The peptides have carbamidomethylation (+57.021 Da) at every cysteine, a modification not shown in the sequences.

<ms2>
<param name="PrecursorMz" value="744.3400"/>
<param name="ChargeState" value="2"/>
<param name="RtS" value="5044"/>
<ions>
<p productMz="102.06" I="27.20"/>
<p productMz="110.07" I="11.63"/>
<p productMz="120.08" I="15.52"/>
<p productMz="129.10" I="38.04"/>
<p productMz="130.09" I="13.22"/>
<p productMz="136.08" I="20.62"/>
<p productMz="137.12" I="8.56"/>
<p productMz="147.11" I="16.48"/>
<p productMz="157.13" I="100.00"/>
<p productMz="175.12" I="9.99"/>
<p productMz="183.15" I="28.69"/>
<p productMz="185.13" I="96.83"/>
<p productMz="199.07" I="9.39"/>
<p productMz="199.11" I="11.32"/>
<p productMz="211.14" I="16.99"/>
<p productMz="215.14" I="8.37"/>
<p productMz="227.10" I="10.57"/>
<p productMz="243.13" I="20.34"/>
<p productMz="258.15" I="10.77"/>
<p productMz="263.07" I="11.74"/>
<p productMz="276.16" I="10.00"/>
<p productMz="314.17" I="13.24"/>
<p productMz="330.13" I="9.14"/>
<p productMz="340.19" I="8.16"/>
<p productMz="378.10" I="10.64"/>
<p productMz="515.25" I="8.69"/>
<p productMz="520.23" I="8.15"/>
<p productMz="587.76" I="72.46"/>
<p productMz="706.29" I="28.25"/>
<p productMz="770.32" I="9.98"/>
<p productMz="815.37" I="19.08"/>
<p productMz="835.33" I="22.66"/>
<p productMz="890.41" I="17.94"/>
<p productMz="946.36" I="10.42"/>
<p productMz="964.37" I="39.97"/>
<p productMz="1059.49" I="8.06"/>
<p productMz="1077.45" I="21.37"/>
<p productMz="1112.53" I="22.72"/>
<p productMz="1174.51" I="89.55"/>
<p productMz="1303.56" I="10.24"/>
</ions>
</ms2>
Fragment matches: 147.11 (y1) | 276.16 (y2) | 520.23 (y4) | 706.29 (y6) | 835.33 (y7) | 964.37 (y8) | 1077.45 (y9) | 1174.51 (y10) | 587.76 (y10^2+) | 1303.56 (y11) | 185.13 (b2) | 314.17 (b3) | 129.10 (y1-18) | 130.09 (y1-17) | 258.15 (y2-18) | 946.36 (y8-18) | 157.13 (a2) | 183.15 (internal PL-28) | 199.11 (internal Q[Deamidated]P-28) | 211.14 (internal PL) | 215.14 (internal LQ[Deamidated]-28) | 227.10 (internal Q[Deamidated]P) | 243.13 (internal LQ[Deamidated]) | 340.19 (internal LQ[Deamidated]P) | 102.06 (imm. E)
Suggested sequence: ALQ[Deamidated]PLEEGEDEEK, confident, 99%
Modifications: deamidation on Q3; Chemical formula: C62H98N14O28; Theoretical neutral mass: 1486.6675 Da; Mass error: -1.4 ppm; Measured neutral mass: 1486.665 Da; Order not shown by the fragments: A1-L2, G8-E9, D10-E11

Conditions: Taxon: Homo sapiens. Sample conditions: material: formalin-fixed paraffin-embedded tumor tissue; clinical group: diffuse large B-cell lymphoma; mixed: patient tumor and super-SILAC cell line standard; extract: tryptic peptides, strong anion exchange fractionation. The protease used was trypsin. These are HCD spectra.